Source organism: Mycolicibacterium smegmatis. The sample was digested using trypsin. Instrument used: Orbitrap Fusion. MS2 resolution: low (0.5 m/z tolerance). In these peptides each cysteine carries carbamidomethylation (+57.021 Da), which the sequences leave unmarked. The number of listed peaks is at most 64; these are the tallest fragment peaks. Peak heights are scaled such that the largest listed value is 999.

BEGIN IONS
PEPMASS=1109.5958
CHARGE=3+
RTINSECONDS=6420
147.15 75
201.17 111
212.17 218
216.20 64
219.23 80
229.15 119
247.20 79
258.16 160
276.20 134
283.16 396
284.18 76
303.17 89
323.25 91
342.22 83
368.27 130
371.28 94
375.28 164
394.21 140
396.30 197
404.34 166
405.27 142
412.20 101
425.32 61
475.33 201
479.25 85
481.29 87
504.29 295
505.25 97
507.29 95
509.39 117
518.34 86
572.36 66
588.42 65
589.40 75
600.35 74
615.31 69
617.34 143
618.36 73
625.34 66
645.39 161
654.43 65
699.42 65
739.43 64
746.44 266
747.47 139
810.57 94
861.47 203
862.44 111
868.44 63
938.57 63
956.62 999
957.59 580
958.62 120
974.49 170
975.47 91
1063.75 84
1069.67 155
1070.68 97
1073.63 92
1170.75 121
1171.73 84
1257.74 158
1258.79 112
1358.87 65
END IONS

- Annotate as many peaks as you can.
    147.15 y1
  303.17 y3
  404.34 y4
  475.33 y5
  588.42 y6
  645.39 y7
  323.25 y7++
  956.62 y10
  1069.67 y11
  1170.75 y12
  1257.74 y13
  1358.87 y14
  247.20 b2
  375.28 b3
  504.29 b4
  617.34 b5
  861.47 b7
  974.49 b8
  1073.63 b9
  938.57 y10-H2O
  600.35 b5-NH3
  219.23 a2
  589.40 a5
  229.15 b2-H2O or y2-NH3
  746.44 y8 or b6
  505.25 b4 M+1
  618.36 b5 M+1
  862.44 b7 M+1
  975.47 b8 M+1
  1070.68 y11 M+1
  1171.73 y12 M+1
  1258.79 y13 M+1

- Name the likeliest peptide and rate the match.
  VFQEIEDIVEPNAILGSNTSTLPITGLATGVK
How sure: 99%

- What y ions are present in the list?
  y1, y3, y4, y5, y6, y7, y10, y11, y12, y13 and y14.